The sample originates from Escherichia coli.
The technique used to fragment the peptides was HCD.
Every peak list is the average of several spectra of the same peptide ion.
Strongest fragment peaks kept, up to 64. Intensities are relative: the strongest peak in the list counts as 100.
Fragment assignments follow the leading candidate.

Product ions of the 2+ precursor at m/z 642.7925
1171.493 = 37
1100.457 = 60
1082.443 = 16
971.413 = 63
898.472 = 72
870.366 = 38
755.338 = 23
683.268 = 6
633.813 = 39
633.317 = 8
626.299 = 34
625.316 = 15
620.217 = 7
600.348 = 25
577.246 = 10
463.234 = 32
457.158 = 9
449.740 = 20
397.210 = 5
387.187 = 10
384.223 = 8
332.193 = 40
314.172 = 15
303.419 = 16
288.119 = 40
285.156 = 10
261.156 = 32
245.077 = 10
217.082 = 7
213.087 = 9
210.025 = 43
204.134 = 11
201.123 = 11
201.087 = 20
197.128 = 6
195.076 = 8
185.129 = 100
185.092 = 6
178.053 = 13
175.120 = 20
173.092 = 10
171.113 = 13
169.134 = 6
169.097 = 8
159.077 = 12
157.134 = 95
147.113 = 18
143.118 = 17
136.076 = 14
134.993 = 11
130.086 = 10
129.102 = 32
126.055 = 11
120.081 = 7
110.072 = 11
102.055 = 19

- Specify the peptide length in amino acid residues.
  12 amino acid residues.

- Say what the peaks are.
  147.113 = y1, 204.134 = y2, 261.156 = y3, 332.193 = y4, 463.234 = y5, 626.299 = y6, 755.338 = y7, 870.366 = y8, 971.413 = y9, 1100.457 = y10, 1171.493 = y11, 185.129 = b2, 314.172 = b3, 129.102 = y1-18, 130.086 = y1-17, 1082.443 = y10-18, 577.246 = y11-18^2, 397.210 = b4-18, 157.134 = a2, 173.092 = internal-AE-28, 201.087 = internal-AE, 217.082 = internal-TD, 245.077 = internal-DE, 102.055 = imm E, 136.076 = imm Y

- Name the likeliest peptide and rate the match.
  LAETDEYMAGGK
Chance of being right: 99%